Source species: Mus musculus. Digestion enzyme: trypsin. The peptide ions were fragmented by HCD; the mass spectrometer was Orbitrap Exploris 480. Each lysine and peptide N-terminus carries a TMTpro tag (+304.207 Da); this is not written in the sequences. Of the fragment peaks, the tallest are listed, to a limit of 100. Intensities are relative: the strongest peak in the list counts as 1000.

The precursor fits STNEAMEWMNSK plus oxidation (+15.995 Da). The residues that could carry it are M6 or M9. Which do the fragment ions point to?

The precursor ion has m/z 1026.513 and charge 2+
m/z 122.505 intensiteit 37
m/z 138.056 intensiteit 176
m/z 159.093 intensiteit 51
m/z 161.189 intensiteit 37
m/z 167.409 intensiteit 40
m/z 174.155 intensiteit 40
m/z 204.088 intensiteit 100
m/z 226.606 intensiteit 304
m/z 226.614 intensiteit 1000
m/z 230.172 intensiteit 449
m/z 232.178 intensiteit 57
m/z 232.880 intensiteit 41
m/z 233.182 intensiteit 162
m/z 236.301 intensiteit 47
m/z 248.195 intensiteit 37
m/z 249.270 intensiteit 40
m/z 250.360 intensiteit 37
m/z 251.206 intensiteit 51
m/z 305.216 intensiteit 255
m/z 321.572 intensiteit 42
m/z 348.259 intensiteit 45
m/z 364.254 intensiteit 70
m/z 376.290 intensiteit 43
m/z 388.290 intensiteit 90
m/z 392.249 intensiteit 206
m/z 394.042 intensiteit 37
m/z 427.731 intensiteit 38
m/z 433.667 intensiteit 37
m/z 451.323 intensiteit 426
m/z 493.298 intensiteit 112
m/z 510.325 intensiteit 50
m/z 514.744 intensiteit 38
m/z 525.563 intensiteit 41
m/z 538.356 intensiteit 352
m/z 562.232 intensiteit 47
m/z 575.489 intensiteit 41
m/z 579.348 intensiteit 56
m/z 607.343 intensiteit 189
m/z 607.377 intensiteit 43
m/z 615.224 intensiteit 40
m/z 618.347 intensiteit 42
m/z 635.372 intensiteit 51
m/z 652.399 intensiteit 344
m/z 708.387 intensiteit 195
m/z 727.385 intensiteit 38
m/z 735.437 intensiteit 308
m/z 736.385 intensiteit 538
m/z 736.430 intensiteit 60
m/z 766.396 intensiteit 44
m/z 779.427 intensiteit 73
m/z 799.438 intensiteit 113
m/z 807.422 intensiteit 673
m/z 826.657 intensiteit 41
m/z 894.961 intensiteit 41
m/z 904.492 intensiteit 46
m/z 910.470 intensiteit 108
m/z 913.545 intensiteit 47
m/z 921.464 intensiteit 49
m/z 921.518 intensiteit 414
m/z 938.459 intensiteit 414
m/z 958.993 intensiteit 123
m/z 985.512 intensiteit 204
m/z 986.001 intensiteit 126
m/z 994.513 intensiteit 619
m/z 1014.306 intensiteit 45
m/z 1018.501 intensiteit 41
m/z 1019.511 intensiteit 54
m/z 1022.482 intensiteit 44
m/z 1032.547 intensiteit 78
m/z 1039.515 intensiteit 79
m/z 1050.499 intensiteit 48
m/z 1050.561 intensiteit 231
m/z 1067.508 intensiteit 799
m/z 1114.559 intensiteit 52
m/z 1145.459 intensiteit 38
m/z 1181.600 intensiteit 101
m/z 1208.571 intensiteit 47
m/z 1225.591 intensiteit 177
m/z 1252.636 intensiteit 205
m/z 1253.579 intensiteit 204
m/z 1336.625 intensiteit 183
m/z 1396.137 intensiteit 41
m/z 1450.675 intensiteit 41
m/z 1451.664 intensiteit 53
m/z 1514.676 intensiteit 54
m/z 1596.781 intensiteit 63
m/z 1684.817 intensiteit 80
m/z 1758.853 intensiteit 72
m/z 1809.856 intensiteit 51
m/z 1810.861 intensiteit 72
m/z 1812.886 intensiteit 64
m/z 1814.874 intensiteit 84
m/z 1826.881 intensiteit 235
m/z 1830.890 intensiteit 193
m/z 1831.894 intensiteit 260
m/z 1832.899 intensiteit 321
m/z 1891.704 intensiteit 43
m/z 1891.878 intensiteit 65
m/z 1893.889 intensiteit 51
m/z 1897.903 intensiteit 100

b6 at 938.459, y5 at 985.512 and b7 at 1067.508 will fit M9 but will not fit M6. M9 is the site: STNEAMEWM[+15.9949]NSK.

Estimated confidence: 99%
What each peak is: 159.093 -> imm W | 305.216 -> whole tag | 364.254 -> a1 | 392.249 -> b1 | 451.323 -> y1 | 493.298 -> b2 | 538.356 -> y2 | 579.348 -> a3 | 607.343 -> b3 | 635.372 -> y3-NH3 | 652.399 -> y3 | 708.387 -> a4 | 735.437 -> y4-CH4SO | 736.385 -> b4 | 779.427 -> a5 | 799.438 -> y4 | 807.422 -> b5 | 910.470 -> a6 | 921.518 -> y5-CH4SO | 938.459 -> b6 | 985.512 -> y5 | 994.513 -> prec-CH4SO 2+ | 1039.515 -> a7 | 1050.561 -> y6-CH4SO | 1067.508 -> b7 | 1114.559 -> y6 | 1181.600 -> y7-CH4SO | 1225.591 -> a8 | 1252.636 -> y8-CH4SO | 1253.579 -> b8 | 1336.625 -> b9-CH4SO | 1450.675 -> b10-CH4SO | 1514.676 -> b10 | 1596.781 -> y11-CH4SO